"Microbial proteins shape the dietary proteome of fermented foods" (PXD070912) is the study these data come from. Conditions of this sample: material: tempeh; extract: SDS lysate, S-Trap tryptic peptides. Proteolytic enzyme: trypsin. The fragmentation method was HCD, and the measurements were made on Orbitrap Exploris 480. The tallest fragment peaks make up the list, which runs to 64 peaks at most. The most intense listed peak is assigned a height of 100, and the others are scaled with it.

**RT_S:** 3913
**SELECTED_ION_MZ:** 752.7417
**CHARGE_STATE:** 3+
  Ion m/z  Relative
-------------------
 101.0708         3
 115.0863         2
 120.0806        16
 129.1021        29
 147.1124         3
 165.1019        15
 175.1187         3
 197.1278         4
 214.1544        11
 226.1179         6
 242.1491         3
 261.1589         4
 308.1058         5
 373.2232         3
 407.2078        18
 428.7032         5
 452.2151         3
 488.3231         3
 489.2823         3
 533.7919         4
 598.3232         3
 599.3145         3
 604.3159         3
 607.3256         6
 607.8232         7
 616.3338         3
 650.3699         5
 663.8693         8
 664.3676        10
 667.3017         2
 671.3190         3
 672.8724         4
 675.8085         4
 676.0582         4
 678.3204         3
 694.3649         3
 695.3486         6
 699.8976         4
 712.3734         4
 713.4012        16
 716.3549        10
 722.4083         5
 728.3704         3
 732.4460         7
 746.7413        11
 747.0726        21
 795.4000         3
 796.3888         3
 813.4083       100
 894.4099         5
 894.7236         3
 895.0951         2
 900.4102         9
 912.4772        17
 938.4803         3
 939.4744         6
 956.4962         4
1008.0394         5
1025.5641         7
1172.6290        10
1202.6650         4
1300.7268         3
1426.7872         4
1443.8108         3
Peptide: QIKNNNPFKFLVPPQESQK
Conf.: 99%
Not ruled out: n/a
PTMs: none; Theoretical neutral mass: 2255.2063 Da; Mass error: -1.3 ppm; Intensity explained: 82%; Bond coverage: 10 of 18; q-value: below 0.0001; Neutral mass: 2255.203 Da; Residues whose order the peaks leave open: Q1-I2, K3-N5, P7-F8, P14-Q18
Fragment assignments: 101.0708 = a1, 120.0806 = Imm-F, 129.1021 = y1-H2O, 147.1124 = y1, 197.1278 = internal VP, 214.1544 = a2, 226.1179 = internal PQ, 242.1491 = b2, 261.1589 = internal FL, 373.2232 = internal PFK, 407.2078 = y7^2, 452.2151 = internal PPQE, 488.3231 = internal KFLV, 533.7919 = b9-H2O^2, 598.3232 = b5, 607.3256 = b10-H2O^2, 607.8232 = b10-NH3^2, 616.3338 = b10^2, 663.8693 = b11-H2O^2, 664.3676 = b11-NH3^2, 667.3017 = internal PPQESQ, 672.8724 = b11^2, 694.3649 = b6-H2O, 695.3486 = b6-NH3, 712.3734 = b6, 713.4012 = b12-H2O^2, 716.3549 = y6, 722.4083 = b12^2, 732.4460 = internal PFKFLV, 746.7413 = prec-H2O^3, 747.0726 = prec-NH3^3, 795.4000 = y7-H2O, 796.3888 = y7-NH3, 813.4083 = y7, 912.4772 = y8, 938.4803 = b8-H2O, 939.4744 = b8-NH3, 956.4962 = b8, 1008.0394 = y17^2, 1025.5641 = y9, 1172.6290 = y10, 1300.7268 = y11, 1426.7872 = b12-NH3, 1443.8108 = b12